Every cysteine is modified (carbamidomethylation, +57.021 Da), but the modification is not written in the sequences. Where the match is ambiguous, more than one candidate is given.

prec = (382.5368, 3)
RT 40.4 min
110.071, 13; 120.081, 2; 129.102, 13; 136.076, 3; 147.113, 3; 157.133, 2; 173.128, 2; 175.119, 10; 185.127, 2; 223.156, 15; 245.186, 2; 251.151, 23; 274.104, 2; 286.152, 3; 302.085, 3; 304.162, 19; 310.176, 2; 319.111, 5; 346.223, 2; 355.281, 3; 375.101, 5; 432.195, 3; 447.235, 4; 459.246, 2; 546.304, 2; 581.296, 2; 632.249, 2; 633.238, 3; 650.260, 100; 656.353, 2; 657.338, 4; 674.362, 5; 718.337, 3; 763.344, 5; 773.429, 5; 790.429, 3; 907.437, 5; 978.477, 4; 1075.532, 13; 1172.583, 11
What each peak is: 147.113 y1 | 310.176 y2 | 447.235 y3 | 546.304 y4 | 674.362 y5 | 773.429 y6 | 657.338 y5-NH3 | 129.102 a2 | 110.071 imm(H) | 136.076 imm(Y)
Peptide matches:
#1 VGDTVQVHYK - 99%
Elemental formula: C51H80N14O16 | Error: +0.8 ppm | Explained intensity: 18% | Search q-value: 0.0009

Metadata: Digested with trypsin. Source instrument: Orbitrap Exploris 480.